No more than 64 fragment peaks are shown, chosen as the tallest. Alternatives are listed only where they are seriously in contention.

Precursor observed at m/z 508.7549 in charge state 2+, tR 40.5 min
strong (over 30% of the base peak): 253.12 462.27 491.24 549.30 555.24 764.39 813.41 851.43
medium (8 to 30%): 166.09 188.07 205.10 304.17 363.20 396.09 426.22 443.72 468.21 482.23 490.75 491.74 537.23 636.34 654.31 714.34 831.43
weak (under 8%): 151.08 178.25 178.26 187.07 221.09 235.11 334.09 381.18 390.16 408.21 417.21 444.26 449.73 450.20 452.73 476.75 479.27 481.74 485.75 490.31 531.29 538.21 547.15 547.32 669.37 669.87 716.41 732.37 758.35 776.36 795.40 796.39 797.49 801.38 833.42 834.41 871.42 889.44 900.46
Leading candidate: KSFVSSQSF
Confidence: high, 99%
Close rivals: n/a
Mods: none
Molecular formula: C46H69N11O15
Calculated monoisotopic mass: 1015.4975 Da
Mass error: -2.2 ppm
Share of listed intensity explained: 59%
Backbone bonds with an ion: 7 of 8
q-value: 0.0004
From protein: Run domain Beclin-1-interacting and cysteine-rich domain-containing protein (RUBCN, Q92622)
Location: 608-616
Observed mass: 1015.495 Da
Order not shown by the fragments: K1-S2
Marked peaks: y1 at 166.09, y2-H2O at 235.11, y2 at 253.12, b3 at 363.20, y3 at 381.18, internal-SSQS at 390.16, b8-H2O^2+ at 417.21, b8^2+ at 426.22, b4-H2O at 444.26, y4-H2O at 450.20, b4 at 462.27, y4 at 468.21, b5-H2O at 531.29, y5-H2O at 537.23, y5-NH3 at 538.21, b5 at 549.30, y5 at 555.24, b6 at 636.34, y6 at 654.31, b7 at 764.39, y7 at 801.38, b8-H2O at 833.42, b8-NH3 at 834.41, b8 at 851.43

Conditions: The analysed material came from Homo sapiens. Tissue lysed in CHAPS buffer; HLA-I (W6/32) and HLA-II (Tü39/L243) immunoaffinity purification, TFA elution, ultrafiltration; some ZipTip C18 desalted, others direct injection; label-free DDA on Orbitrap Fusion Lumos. The spectra come from peptides that were not subjected to protease digestion. The peptide ions were fragmented by CID; the mass spectrometer was Orbitrap Fusion Lumos.